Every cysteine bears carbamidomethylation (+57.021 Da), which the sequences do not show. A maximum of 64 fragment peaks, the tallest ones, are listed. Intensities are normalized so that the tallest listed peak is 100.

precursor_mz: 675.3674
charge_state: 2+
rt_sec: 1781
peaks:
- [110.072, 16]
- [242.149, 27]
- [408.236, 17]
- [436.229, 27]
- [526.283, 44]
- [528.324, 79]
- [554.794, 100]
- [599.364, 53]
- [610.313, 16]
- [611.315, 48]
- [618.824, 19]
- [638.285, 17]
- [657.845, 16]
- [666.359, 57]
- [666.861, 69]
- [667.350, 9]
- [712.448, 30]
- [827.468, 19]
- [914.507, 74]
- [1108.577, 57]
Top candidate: IQGHSDIAPQRK
Certainty: confident
PTMs: none
Error: -0.7 ppm
Matched intensity: 91%
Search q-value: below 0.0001
From protein: 1,6-anhydro-N-acetylmuramyl-L-alanine amidase AmpD (ampD, Q88PQ9)
Organism: Pseudomonas putida
Precursor neutral mass: 1348.720 Da
Order taken from the database: P9-K12
Interpreted peaks: 110.072: immonium H; 242.149: b2; 408.236: a4; 436.229: b4; 526.283: y9^2+; 528.324: y4; 554.794: y10^2+; 599.364: y5; 610.313: y11-NH3^2+; 618.824: y11^2+; 638.285: b6; 666.359: p-H2O^2+; 666.861: p-NH3^2+; 712.448: y6; 827.468: y7; 914.507: y8; 1108.577: y10

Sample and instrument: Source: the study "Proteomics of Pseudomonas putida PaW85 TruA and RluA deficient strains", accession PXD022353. The sample analysed here came from Pseudomonas putida KT2440. Conditions of this sample: strain: PaW85 (KT2440 isogenic); material: whole cells; genotype: rluA deletion; medium: M9 glucose + casamino acids; time: mid-log phase. Protease used: trypsin. Spectrometer: LTQ Orbitrap XL.